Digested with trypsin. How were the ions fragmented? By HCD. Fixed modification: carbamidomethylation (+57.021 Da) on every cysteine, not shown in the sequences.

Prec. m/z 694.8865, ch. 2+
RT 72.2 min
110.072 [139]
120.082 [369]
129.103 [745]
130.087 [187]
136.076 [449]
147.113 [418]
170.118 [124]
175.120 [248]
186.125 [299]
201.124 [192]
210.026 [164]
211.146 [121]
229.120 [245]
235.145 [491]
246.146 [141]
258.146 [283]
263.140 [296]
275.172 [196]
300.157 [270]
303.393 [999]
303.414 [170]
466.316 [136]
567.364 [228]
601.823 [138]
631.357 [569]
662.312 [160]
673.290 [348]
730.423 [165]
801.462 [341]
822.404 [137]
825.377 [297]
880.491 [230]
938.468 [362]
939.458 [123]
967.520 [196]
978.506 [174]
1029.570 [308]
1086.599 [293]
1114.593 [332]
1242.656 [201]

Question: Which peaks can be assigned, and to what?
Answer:
y1 +K 147.113
y2 +Q 275.172
y7 822.404
b4 466.316
b5 +T 567.364
b8 +PSE 880.491
b9 +S 967.520
b10 +F 1114.593
b11 +Q 1242.656
y1-H2O 129.103
y1-NH3 130.087
y2-NH3 258.146
a10 1086.599
immonium F 120.082

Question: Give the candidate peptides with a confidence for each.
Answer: RIPVTPSESFQK
Estimated probability: 0.99
Alternative assignments: none found

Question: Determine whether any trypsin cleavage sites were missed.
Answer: Yes; the enzyme missed 1, after R1.